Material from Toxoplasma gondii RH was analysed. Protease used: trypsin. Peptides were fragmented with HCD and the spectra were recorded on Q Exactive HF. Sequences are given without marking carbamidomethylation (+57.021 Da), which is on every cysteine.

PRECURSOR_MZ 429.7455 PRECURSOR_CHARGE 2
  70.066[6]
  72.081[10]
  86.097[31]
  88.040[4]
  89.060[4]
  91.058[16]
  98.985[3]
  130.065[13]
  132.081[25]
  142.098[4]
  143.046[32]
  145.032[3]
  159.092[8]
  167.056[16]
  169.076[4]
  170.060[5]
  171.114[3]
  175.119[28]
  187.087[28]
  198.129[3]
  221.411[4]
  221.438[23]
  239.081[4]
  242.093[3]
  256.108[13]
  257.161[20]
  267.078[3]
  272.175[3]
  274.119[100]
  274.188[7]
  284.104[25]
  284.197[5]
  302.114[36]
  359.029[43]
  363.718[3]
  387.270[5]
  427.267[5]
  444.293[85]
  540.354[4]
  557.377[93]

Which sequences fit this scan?
1) DWLGIVR | high, 99%

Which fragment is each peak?
72.081	imm V
86.097	imm L/I
88.040	a1
159.092	imm W
171.114	internal LG
175.119	y1
257.161	y2-17
274.119	a2
274.188	y2
284.104	b2-18
284.197	internal LGI
302.114	b2
363.718	y6-17^2+
387.270	y3
427.267	y4-17
444.293	y4
540.354	y5-17
557.377	y5

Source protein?
Alpha-galactosidase (BN1205_058220, B9QIJ3), residues 442 to 448.